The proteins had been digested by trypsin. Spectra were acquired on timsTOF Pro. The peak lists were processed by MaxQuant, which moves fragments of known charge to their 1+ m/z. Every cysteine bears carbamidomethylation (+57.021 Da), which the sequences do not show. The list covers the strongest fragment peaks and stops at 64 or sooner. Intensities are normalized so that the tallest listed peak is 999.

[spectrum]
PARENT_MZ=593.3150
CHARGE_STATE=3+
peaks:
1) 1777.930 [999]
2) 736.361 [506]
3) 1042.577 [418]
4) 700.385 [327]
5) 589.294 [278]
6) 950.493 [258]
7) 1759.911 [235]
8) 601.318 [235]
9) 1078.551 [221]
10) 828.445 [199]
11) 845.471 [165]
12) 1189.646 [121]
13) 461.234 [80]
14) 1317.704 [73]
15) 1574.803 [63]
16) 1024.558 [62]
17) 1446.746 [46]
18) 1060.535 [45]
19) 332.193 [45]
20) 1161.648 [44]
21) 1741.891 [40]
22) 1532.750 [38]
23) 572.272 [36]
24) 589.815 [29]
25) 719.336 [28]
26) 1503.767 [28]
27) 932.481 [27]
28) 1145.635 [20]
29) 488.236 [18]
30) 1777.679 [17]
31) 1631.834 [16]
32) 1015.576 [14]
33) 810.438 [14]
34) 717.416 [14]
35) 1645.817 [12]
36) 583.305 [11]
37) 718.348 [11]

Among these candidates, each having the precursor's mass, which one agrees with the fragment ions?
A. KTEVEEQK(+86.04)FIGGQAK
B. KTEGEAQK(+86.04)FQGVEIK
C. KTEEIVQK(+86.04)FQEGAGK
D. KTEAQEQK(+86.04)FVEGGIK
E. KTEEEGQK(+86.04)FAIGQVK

Answer: C (KTEEIVQK(+86.04)FQEGAGK). Number of matched b and y ions: 1 for A, 1 for B, 17 for C, 1 for D and 4 for E.

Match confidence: 0.90
Annotation:
332.193	y4
461.234	y5
488.236	b4
572.272	y6-NH3
583.305	b5-H2O
589.294	y6
601.318	b5
700.385	b6
718.348	y7-H2O
719.336	y7-NH3
736.361	y7
810.438	b7-H2O
828.445	b7
932.481	y8-H2O
950.493	y8
1024.558	b8-H2O
1042.577	b8
1060.535	y9-H2O
1078.551	y9
1161.648	a9
1189.646	b9
1317.704	b10
1446.746	b11
1503.767	b12
1574.803	b13
1631.834	b14
1777.930	p